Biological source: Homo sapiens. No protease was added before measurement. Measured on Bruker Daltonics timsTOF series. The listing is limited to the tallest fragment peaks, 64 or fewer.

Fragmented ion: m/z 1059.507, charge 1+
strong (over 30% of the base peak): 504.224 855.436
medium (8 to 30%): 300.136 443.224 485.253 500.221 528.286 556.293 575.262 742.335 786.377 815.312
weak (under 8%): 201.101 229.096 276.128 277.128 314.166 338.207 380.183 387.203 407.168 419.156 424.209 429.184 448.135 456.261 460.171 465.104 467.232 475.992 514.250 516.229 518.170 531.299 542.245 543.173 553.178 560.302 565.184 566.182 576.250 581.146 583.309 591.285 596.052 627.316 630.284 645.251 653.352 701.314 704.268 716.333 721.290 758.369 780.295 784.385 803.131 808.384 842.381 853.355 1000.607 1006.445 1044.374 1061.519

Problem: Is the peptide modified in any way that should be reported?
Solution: No, none.

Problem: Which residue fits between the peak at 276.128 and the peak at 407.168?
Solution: The gap amounts to 131.040; the matching residue is methionine (M) at residue mass 131.040.

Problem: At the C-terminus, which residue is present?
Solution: Tryptophan [W].

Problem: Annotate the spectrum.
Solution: y2 276.128; y3 407.168; y4 504.224; y5 575.262; b4 485.253; b5 556.293; b6 653.352; b7 784.385; b8 855.436; b4-18 467.232; int PM-28 201.101; int PM 229.096; int APM 300.136; int IEA 314.166; int EAPM 429.184

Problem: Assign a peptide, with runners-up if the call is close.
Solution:
1. EIIEAPMAW | 0.99

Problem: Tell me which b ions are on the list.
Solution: b4, b5, b6, b7 and b8.